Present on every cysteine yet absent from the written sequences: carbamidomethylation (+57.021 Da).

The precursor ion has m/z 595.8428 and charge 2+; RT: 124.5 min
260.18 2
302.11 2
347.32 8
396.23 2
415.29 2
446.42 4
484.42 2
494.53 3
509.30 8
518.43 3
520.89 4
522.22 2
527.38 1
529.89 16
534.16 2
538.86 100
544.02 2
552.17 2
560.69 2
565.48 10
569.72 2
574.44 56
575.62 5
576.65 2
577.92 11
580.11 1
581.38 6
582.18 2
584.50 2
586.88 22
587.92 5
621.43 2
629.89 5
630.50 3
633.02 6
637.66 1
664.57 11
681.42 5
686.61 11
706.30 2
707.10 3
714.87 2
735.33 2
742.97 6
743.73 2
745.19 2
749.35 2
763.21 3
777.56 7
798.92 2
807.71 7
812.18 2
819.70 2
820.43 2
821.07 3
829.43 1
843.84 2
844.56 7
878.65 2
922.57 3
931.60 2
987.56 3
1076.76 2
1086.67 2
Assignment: (carb)-APTTLAFVSLK - strong
PTMs: carbamylation on the N-terminus | Chemical formula: C55H91N13O16 | Calculated mass: 1189.6707 Da | Precursor mass error: +0.3 ppm | Matched intensity: 46% | Organism: Bacillus subtilis | Precursor neutral mass: 1189.671 Da | Order not fixed by the main ion series: P2-T4, A6-F7, L10-K11
Fragment matches:
y3+: 347.32
y4+: 446.42
b5-H2O+: 509.30
b5+: 527.38
y10-H2O++: 529.89
y10++: 538.86
p-H2O++: 586.88
y6+: 664.57
y7+: 777.56
b8+: 844.56
b9+: 931.60
y10+: 1076.76

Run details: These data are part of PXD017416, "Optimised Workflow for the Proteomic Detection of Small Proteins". Organism(s): Bacillus subtilis subsp. subtilis str. 168. Sample details: strain: 168 trp+; material: cells; extract: Lys-C digest; method: LTQ Orbitrap Elite, CID. The data were collected using CID fragmentation. The fragment scans are low resolution (about ±0.5 m/z).